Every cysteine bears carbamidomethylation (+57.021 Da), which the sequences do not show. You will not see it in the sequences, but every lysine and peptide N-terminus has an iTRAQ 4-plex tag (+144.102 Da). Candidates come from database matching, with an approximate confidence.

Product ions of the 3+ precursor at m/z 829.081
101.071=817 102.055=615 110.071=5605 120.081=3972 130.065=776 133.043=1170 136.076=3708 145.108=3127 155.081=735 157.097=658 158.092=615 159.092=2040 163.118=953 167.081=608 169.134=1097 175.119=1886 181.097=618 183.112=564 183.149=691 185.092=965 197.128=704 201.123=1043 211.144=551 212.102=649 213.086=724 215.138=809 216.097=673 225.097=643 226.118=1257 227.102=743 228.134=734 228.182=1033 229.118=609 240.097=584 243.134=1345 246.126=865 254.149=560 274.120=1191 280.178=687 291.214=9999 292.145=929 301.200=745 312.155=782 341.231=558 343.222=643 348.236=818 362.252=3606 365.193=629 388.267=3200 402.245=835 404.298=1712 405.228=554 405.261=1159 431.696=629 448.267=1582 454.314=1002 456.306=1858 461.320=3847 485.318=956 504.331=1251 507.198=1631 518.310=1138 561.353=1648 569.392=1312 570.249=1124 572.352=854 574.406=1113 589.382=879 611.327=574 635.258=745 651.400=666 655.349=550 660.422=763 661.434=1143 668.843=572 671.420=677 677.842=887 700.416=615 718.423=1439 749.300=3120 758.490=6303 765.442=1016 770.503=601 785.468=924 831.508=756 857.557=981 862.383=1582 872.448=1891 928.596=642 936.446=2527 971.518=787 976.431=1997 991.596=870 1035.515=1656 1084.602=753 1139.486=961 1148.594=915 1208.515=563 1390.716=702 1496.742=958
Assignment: SCDQNLNYCIELIEQVAK
Confidence: 0.99
Formula: C100[13C]6H173N27[15N]2O35S2
Bonds covered: 12 of 17
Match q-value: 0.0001
Protein: Mitochondria-eating protein (Spata18, Q0P557)
Position in protein: 32-49
Species: Mus musculus
Observed mass: 2484.221 Da
Peaks accounted for:
101.071,Q immonium
102.055,E immonium
133.043,C(cam) immonium
136.076,Y immonium
145.108,tag ion
291.214,y1
362.252,y2
461.320,y3
507.198,b3
572.352,y4-NH3
589.382,y4
635.258,b4
700.416,y5-H2O
718.423,y5
749.300,b5
831.508,y6
862.383,b6
976.431,b7
1139.486,b8

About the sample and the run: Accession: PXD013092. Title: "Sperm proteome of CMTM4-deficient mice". The sample was prepared from Mus musculus. Experimental condition: material: sperm; itraq mix: Cmtm4 knockout and wild type. The proteins had been digested by trypsin. Acquisition instrument: Q Exactive.